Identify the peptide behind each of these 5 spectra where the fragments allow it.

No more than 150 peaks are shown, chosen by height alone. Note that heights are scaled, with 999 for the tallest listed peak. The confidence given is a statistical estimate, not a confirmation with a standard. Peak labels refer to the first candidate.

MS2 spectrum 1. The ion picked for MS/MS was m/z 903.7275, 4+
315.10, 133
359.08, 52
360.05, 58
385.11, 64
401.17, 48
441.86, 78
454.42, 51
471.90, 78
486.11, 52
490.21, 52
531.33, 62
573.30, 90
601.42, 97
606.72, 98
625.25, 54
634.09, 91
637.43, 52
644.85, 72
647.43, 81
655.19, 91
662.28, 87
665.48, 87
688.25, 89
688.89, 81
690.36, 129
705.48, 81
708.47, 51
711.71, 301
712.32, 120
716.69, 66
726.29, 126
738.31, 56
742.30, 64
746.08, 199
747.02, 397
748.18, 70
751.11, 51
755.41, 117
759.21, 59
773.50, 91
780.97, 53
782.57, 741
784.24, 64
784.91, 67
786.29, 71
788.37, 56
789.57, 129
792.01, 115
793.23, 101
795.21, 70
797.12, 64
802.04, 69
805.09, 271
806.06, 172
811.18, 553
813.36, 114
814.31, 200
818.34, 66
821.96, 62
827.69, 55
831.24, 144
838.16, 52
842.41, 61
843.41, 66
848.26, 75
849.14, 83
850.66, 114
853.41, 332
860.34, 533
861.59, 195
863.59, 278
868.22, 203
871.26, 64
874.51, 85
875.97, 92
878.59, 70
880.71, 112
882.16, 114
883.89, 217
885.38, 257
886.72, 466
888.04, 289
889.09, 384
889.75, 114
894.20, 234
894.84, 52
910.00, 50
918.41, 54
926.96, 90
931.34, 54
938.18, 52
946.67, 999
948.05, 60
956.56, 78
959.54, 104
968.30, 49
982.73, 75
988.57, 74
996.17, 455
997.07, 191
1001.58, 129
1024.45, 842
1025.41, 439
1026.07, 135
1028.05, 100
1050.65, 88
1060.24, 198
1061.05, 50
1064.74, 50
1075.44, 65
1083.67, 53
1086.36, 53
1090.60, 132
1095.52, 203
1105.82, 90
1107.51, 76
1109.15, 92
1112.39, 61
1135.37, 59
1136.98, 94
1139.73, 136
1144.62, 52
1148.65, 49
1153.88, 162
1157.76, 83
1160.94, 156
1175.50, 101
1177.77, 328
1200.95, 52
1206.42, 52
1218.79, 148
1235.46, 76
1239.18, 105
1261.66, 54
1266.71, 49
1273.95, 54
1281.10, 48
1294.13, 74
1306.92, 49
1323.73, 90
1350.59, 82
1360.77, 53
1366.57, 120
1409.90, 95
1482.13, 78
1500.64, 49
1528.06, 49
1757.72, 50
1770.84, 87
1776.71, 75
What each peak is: y3 +THK 385.11, y6 +TTT 688.25, y8 +VV 886.72, y9 +D 1001.58, y14++ 805.09, y17++ +VPS 946.67, y18++ +V 996.17, y19++ +G 1024.45, y20++ +A 1060.24, y21++ +A 1095.52, y25++ 1273.95, y34++ 1770.84, b14++ 711.71, b15++ +A 747.02, b16++ +A 782.57, b17++ +G 811.18, b18++ +V 860.34, b19++ +V 910.00, b22++ +PSP 1050.65, b7-H2O 726.29
Ranked matches:
  AILLADM(+15.99)AHISGLVAAGVVPSPFEYADVVTTTTHK via the M+1 peak (90%)
Residues whose order the peaks leave open: I2-I10, S11-V14, P20-S21, F23-A26, T33-K35

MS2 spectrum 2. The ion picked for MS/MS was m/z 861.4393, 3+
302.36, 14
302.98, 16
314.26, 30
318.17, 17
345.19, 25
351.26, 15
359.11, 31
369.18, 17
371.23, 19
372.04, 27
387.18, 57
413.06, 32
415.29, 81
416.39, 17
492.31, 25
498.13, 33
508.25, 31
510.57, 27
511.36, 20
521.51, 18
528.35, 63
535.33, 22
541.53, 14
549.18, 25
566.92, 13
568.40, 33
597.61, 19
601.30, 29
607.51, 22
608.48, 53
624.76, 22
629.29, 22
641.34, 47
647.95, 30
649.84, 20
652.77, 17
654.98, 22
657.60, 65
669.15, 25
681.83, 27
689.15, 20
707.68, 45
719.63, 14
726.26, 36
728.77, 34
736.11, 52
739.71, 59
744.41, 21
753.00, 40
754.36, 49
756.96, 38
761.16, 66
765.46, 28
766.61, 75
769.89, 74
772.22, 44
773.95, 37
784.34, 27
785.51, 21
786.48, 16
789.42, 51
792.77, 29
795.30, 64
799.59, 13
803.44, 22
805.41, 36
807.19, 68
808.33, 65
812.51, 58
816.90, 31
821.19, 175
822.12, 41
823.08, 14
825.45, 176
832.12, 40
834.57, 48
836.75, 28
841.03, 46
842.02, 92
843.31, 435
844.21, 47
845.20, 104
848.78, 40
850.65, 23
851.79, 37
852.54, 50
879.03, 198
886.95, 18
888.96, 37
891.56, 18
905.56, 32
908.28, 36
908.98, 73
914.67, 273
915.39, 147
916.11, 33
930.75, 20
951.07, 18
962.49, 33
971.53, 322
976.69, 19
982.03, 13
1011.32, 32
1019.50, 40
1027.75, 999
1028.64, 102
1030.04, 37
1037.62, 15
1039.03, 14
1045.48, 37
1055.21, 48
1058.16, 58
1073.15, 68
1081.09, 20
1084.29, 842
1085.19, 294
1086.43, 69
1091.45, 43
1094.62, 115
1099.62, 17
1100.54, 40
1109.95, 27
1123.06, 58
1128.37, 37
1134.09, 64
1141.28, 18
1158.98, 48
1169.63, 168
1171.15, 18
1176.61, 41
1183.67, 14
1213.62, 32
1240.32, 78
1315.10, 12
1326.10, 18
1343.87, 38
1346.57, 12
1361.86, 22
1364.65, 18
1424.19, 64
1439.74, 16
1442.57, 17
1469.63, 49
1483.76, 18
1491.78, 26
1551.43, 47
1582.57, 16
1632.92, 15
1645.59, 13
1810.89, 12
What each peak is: y15++ 914.67, y16++ +L 971.53, y17++ +L 1027.75, y18++ +I 1084.29, y20++ +GL 1169.63, b4 415.29, b5 +I 528.35, b6 +L 641.34, b7 +L 754.36, b8 +A 825.45, b15-H2O++ 843.31, b4 iso1 416.39
Ranked matches:
  DEGLILLADEVYQEN(+0.98)IYVDNKK (35%)
  DEGLILLADEVYQENIYVDNKK via the M+1 peak (25%)
  DEGLILLADEVYQ(+0.98)ENIYVDNKK (15%)
  DEGLILLADEVYQENIYVDN(+0.98)KK (10%)

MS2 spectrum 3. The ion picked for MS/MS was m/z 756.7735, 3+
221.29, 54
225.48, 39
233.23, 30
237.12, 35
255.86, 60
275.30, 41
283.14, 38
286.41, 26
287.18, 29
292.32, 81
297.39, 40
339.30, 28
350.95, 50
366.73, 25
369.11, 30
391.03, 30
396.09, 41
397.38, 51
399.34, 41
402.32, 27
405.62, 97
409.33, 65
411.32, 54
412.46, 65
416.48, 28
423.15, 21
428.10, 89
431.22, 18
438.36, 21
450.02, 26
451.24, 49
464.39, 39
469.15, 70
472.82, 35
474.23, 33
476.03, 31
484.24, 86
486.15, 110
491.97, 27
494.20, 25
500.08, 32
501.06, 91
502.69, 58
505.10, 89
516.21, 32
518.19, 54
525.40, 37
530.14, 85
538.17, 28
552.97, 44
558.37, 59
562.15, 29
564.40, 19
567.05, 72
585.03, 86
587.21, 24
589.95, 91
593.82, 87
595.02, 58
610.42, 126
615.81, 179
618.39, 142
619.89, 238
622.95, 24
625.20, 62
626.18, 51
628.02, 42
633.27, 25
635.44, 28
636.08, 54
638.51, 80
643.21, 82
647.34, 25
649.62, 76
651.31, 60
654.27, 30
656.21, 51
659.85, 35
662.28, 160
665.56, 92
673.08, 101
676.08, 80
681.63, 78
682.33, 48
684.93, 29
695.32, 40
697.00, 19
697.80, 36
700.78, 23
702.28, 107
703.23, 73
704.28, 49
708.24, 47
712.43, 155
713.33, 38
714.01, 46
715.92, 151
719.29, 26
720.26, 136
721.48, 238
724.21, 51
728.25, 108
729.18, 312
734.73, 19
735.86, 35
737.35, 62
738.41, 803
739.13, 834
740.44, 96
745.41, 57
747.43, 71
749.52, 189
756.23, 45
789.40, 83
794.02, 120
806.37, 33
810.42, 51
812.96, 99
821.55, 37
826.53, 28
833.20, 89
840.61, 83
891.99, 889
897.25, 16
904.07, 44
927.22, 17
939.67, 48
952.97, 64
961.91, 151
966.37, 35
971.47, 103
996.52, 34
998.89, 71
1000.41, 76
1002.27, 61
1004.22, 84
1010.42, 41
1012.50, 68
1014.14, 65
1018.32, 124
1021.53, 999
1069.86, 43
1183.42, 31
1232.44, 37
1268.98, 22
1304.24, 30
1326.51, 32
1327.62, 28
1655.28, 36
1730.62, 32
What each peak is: none
Ranked matches: no confident match

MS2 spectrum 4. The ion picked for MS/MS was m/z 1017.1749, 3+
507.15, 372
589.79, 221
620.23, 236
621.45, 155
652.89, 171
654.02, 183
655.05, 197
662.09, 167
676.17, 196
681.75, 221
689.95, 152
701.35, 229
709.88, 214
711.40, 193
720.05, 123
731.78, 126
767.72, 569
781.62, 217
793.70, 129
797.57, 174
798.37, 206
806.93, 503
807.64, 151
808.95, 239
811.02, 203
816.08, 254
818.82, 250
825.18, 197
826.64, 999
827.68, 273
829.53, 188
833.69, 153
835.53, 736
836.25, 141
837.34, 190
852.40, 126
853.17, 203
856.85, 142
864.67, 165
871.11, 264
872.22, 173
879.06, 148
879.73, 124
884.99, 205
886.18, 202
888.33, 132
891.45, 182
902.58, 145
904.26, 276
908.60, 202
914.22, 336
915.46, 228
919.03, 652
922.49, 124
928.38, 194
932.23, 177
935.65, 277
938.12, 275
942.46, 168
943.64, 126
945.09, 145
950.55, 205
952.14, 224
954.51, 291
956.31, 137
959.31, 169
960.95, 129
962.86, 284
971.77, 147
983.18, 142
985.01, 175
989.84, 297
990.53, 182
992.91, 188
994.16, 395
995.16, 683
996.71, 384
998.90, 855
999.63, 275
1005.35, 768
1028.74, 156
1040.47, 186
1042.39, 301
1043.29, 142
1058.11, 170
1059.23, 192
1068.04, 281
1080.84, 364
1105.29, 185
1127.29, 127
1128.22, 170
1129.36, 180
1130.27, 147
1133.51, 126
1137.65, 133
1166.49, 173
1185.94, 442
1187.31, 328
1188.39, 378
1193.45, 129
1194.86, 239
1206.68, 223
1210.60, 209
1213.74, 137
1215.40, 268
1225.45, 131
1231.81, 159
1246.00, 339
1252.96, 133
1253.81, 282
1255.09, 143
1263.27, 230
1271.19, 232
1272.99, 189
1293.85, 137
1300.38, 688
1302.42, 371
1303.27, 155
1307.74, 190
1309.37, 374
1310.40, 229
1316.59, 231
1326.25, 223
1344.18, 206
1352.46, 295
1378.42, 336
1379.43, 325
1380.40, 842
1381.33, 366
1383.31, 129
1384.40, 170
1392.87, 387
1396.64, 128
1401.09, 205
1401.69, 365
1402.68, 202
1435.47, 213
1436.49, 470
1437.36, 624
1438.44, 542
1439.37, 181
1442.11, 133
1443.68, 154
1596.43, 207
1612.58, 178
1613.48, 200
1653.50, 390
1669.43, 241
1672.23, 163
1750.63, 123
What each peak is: y4 507.15, y5 +I 620.23, y7 +FF 914.22, y8 +Q 1042.39, y9 +S 1129.36, y11 +NG 1300.38, y12 +T 1401.69, y14++ +PN 806.93, y15++ +G 835.53, y16++ +A 871.11, y20++ 1080.84, b12 1193.45, b13 +N 1307.74, b14++ +A 689.95, b25++ 1271.19, y8 iso1 1043.29, y9 iso1 1130.27, y12 iso1 1402.68
Ranked matches:
  LIHTGPGVLSM(+15.99)ANAGPNTNGSQFFIC(+57.02)TVK via the M+2 peak (60%)
  LTHTGPGILSM(+15.99)ANAGPNTNGSQFFIC(+57.02)TVK (20%)
  LIHTGPGVLSM(+15.99)AN(+0.98)AGPNTNGSQFFIC(+57.02)TVK via the M+1 peak (10%)

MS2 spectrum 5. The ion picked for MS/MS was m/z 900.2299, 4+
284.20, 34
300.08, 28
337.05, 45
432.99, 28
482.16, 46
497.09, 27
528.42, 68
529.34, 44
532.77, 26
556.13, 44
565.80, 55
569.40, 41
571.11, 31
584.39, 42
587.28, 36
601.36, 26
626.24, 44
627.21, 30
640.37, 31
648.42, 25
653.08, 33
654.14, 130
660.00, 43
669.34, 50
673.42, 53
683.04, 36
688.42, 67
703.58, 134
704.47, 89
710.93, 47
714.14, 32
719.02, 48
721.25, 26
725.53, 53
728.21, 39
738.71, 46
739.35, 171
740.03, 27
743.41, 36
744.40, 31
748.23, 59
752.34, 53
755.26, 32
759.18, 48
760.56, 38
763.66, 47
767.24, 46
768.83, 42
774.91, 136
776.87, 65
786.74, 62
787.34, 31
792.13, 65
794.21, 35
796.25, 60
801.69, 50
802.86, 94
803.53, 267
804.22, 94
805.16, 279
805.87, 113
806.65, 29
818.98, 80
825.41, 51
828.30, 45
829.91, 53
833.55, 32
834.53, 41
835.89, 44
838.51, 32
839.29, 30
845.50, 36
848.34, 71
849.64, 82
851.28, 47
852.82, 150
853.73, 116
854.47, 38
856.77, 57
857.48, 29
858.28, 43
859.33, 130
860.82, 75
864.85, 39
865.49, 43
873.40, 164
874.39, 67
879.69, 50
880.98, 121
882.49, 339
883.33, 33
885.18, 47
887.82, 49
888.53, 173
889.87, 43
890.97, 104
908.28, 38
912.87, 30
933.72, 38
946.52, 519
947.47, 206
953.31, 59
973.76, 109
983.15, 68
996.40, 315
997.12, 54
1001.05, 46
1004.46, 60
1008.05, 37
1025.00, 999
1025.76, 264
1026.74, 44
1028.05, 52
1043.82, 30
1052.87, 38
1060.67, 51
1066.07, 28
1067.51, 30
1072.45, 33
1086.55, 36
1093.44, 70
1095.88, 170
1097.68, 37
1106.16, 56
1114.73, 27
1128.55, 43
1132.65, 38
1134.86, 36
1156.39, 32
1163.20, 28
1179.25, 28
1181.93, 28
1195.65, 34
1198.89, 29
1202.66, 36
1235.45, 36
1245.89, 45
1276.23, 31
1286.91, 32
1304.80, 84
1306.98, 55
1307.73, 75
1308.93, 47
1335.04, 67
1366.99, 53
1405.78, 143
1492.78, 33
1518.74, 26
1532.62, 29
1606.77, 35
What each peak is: y2 +HK 284.20, y5 +TTT 587.28, y6 +T 688.42, y7 +V 787.34, y14++ 805.16, y17++ +VPS 946.52, y18++ +V 996.40, y19++ +G 1025.00, y21++ +AA 1095.88, y25+++ 849.64, b13++ 654.14, b14 +V 1405.78, b14++ 703.58, b15++ +A 739.35, b16++ +A 774.91, b17++ +G 802.86, b18++ +V 852.82
Ranked matches:
  AILLADMAHISGLVAAGVVPSPFEYADVVTTTTHK via the M+3 peak (90%)
Residues whose order the peaks leave open: A1-I10, S11-L13, V19-S21, P22-V28, H34-K35

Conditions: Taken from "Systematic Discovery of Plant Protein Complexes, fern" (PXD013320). This sample is of Ceratopteris richardii origin. Protease: trypsin. Acquired on Orbitrap Fusion. Fragment masses are of low resolution, good to about 0.5 m/z.